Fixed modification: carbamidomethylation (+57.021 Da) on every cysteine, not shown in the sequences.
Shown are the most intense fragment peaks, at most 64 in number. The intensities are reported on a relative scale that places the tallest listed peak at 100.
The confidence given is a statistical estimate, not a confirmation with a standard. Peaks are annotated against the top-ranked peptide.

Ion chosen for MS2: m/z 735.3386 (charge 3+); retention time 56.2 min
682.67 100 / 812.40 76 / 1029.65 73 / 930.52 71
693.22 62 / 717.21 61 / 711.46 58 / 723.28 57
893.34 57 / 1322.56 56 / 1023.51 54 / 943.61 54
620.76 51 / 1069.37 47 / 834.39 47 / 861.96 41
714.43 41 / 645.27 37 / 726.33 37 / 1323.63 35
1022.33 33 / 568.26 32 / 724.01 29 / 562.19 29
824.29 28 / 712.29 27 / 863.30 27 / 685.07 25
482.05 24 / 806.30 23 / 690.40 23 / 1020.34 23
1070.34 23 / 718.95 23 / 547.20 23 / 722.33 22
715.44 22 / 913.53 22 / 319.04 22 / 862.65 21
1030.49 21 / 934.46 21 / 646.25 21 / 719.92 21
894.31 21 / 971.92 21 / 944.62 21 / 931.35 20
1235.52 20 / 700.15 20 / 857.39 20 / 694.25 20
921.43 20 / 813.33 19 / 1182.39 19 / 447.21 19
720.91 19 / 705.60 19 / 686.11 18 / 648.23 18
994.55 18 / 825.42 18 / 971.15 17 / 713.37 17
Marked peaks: y3 319.04, y5 562.19, y6 693.22, y7 806.30, y8 893.34, y8^2+ 447.21, y9 1022.33, y10^2+ 568.26, y14^2+ 812.40, y15^2+ 861.96, y16^2+ 930.52, y16^3+ 620.76, y18^2+ 1023.51, y18^3+ 682.67, b5 482.05, b10 1069.37, b11 1182.39, b13^2+ 700.15, b17^2+ 943.61, b18^2+ 971.92, b19^2+ 1029.65, y16-H2O^2+ 921.43, b17-H2O^2+ 934.46, b19-H2O^2+ 1020.34, y6 isotope 694.25, y8 isotope 894.31, b10 isotope 1070.34
Peptide: ASGEHVTEEEIESLMKDGDK
Conf.: high
Calculated mass: 2202.9951 Da
Residues the ladder does not order: A1-S2, G3-E4, T7-E10, K16-D17

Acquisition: Peptides were generated by digestion with trypsin. Fragmentation | CID. The fragment scans are low resolution (about ±0.5 m/z).